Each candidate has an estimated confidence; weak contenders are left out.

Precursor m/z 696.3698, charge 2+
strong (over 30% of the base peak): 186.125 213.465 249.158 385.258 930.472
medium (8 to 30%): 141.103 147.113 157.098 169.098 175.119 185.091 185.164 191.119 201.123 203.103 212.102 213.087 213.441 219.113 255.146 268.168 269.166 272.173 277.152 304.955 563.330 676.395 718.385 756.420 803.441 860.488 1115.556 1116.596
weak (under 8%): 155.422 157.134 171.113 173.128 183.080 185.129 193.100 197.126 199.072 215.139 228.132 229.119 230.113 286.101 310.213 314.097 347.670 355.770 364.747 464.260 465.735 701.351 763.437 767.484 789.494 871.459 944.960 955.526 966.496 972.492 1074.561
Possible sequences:
1. YIGKPDFADLPR (0.99)
Molecular formula: C65H98N16O18 | Monoisotopic mass: 1390.7245 Da | Precursor mass error: +0.4 ppm | Share of listed intensity explained: 33% | Cleavages seen: 6 of 11 | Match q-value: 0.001 | From protein: Sulfite reductase [ferredoxin] (sir, P9WJ03) | Position in protein: 195-206 | Organism: Mycobacterium tuberculosis | Measured neutral mass: 1390.725 Da | Order taken from the database: Y1-I2, G3-K4, P5-D6, F7-D9
Ions assigned:
ion	m/z
y_1	175.119
y_2	272.173
y_3	385.258
y_6	718.385
y_8	930.472
y_8(2+)	465.735
b_2	277.152
y_2-NH3	255.146
y_6-NH3	701.351
a_2	249.158

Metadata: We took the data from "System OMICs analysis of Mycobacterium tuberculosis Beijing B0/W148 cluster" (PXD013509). The sample analysed here came from Mycobacterium tuberculosis. Sample conditions: material: cells; medium: Middlebrook 7H9 with OADC; extract: whole-cell lysate, in-gel trypsin digest. Proteins were cut into peptides with trypsin. The instrument used was Q Exactive.